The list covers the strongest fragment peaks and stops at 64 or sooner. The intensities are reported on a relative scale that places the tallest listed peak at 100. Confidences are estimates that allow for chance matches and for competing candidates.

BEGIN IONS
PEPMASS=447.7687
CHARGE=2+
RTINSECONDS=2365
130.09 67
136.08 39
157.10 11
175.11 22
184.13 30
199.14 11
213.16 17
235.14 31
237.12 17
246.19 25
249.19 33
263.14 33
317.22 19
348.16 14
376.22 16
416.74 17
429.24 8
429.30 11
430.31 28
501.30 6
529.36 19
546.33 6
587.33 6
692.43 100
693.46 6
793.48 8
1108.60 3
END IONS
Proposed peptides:
- TTYVLAVK (99%)
Modifications: none; Elemental formula: C42H71N9O12; Monoisotopic mass: 893.5222 Da; Backbone bonds with an ion: 5 of 7; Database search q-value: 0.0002; Observed mass: 893.523 Da
What each peak is: 317.22 (y3+), 430.31 (y4+), 529.36 (y5+), 692.43 (y6+), 793.48 (y7+), 130.09 (y1-NH3+), 348.16 (b3-H2O+), 175.11 (a2+), 376.22 (int(YVL)), 136.08 (imm Y)

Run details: Species sampled: Arabidopsis thaliana. Digested with trypsin. The mass spectrometer used for acquisition was TripleTOF 5600.